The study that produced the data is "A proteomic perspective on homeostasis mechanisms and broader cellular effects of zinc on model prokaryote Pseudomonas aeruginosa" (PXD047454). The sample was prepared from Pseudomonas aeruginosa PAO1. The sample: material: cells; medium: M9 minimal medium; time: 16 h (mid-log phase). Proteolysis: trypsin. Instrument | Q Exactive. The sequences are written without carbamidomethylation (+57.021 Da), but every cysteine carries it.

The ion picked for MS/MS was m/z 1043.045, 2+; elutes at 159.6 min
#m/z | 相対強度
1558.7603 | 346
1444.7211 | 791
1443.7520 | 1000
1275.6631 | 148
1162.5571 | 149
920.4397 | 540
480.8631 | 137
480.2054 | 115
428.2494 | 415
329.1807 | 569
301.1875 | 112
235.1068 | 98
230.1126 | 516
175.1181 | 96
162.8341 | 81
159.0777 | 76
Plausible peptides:
1. SAAVVVDPALLEPGDEYLAR: 99%
PTMs: none; Calculated mass: 2084.0790 Da; Matched intensity: 76%; Bond coverage: 10 of 19; Source protein: FimV N-terminal domain-containing protein (PA3340, Q9HYQ5); Position in protein: 160-179; Neutral mass: 2084.075 Da; Order not shown by the fragments: S1-A2, P8-A9, L11-E12, P13-A19
Identified fragments:
m/z 159.08: b2
m/z 175.12: y1
m/z 230.11: b3
m/z 301.19: a4
m/z 329.18: b4
m/z 428.25: b5
m/z 920.44: y8
m/z 1162.56: y10
m/z 1275.66: y11
m/z 1443.75: y13
m/z 1558.76: y14